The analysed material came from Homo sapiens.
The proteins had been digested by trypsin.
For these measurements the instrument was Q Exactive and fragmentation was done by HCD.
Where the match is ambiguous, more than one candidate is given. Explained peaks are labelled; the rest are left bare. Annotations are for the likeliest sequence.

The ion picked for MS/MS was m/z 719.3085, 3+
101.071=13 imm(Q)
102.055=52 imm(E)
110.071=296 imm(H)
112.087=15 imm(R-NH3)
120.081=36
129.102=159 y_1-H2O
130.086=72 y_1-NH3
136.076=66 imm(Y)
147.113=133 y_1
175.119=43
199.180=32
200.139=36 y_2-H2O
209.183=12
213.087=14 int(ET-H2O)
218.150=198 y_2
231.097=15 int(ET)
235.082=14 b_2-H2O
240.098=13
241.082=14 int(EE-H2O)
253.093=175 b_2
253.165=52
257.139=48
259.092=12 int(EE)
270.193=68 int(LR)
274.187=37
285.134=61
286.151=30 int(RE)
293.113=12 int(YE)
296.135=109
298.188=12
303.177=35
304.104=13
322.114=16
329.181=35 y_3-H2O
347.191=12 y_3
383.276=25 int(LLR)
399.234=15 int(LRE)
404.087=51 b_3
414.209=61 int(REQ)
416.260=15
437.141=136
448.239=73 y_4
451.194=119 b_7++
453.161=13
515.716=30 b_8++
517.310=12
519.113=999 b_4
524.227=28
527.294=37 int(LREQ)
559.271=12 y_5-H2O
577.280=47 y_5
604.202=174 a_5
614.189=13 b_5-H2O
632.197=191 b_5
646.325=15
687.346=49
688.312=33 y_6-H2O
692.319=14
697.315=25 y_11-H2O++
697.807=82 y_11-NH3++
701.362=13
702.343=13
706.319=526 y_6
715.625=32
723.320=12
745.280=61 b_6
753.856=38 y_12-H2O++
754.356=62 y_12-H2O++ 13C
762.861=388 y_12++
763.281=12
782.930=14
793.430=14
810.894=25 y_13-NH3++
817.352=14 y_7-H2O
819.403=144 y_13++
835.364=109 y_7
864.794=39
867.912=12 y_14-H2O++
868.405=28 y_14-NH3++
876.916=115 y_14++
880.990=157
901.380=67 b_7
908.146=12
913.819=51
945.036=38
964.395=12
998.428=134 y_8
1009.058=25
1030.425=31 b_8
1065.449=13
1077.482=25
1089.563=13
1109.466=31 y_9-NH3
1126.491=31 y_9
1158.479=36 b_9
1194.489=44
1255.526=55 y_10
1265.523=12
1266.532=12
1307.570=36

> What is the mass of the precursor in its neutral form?
The calculation (m/z − 1.00728) × 3 returns 2154.904 Da.

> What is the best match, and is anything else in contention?
HDC[Trioxidation]DLLREQYEEETEAK
Confidence: 0.90
Other possibilities: none in contention

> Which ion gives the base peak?
m/z 519.113 is assigned as b_4, that is, the first 4 residues (HDCD), charge 1+.